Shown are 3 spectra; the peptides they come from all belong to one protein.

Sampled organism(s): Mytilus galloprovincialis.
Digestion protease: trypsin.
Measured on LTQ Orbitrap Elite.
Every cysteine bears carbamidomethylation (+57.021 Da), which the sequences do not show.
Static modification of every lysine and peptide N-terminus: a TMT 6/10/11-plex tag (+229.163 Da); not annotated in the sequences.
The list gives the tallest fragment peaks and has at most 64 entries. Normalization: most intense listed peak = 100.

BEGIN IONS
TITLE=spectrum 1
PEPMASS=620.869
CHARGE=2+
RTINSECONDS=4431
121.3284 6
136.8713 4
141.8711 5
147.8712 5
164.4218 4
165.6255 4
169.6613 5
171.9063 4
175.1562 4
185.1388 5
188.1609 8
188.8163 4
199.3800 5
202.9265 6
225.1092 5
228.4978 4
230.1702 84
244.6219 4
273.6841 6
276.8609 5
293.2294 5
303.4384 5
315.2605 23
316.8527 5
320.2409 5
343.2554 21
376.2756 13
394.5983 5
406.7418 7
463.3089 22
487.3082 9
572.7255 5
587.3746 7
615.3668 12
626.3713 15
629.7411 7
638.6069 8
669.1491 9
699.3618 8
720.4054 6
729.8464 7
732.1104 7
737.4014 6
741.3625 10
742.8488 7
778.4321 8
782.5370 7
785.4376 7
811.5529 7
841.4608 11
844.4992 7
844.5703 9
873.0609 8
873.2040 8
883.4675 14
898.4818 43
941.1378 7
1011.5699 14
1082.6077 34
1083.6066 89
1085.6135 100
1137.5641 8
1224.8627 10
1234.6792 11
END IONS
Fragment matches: whole tag (230.17), a1 (315.26), b1 (343.26), y1 (376.28), y2 (463.31), b3 (487.31), a4 (587.37), b4 (615.37), y3 (626.37), y4-NH3 (737.40), b5 (778.43), y5 (841.46), y6 (898.48)
ID: IGSQYSK (99%)

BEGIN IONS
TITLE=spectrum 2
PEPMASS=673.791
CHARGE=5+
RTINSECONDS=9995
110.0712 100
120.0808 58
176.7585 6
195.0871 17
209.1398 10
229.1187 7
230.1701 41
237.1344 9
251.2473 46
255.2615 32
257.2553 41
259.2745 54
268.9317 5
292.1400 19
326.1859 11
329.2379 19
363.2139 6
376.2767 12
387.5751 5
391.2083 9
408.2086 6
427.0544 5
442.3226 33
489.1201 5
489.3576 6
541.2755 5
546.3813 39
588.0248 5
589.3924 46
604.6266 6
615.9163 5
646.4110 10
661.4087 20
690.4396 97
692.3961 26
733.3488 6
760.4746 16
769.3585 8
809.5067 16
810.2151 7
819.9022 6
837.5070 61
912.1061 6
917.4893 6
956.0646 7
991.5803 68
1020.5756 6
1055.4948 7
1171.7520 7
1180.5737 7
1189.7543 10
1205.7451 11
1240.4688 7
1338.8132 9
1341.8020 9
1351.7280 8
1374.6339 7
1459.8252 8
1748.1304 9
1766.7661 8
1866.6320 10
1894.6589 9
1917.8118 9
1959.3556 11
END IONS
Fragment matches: imm(H) (110.07), imm(F) (120.08), int(GH) (195.09), int(HV-CO) (209.14), int(VE) (229.12), whole tag (230.17), int(HV) (237.13), int(PGH) (292.14), b1 (329.24), y1 (376.28), int(PGHV) (391.21), b2 (442.32), y2 (489.36), y3 (546.38), b3 (589.39), y7^2 (615.92), y4 (661.41), b4 (690.44), y5 (760.47), a5 (809.51), b5 (837.51), b7 (991.58)
ID: VIFTFPGHVVELGQDHELKVDGLK (99%)

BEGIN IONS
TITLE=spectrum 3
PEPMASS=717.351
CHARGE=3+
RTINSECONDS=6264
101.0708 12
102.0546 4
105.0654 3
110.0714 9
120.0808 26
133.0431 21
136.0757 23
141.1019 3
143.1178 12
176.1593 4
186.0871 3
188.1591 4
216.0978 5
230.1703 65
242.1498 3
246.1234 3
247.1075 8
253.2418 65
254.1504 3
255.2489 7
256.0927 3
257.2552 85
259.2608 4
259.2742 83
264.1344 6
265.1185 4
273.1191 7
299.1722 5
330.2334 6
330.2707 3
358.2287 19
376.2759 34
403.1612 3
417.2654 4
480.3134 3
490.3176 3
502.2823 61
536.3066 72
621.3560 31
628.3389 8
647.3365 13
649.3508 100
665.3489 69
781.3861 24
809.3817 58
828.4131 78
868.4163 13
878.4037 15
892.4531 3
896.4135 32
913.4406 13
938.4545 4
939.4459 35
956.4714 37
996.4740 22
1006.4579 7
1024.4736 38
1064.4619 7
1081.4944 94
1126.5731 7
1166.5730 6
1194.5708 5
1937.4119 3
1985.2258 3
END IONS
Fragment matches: imm(Q) (101.07), imm(E) (102.05), imm(F) (120.08), imm(C(cam)) (133.04), imm(Y) (136.08), int(QG) (186.09), int(SQ) (216.10), whole tag (230.17), int(IQ) (242.15), int(SQG) (273.12), int(QGI) (299.17), a1 (330.23), b1 (358.23), y1 (376.28), a2 (417.27), b3 (502.28), y2 (536.31), a4 (621.36), y3-H2O (647.34), b4 (649.35), y3 (665.35), a5 (781.39), b5 (809.38), y4 (828.41), a6 (868.42), b6-H2O (878.40), b6 (896.41), y5-H2O (938.45), y5-NH3 (939.45), y5 (956.47), a7 (996.47), b7-H2O (1006.46), b7 (1024.47), b8-NH3 (1064.46), b8 (1081.49), y7 (1126.57), b9 (1194.57)
ID: QSGFCSQGIQYECK (99%)

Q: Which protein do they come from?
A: Fibrillin 1 (MGAL_10B036187, A0A8B6GUZ8).

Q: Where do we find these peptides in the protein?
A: QSGFCSQGIQYECK (36-49), VIFTFPGHVVELGQDHELKVDGLK (560-583), IGSQYSK (1254-1260).

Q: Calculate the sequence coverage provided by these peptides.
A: 45 of 1369 residues (3%).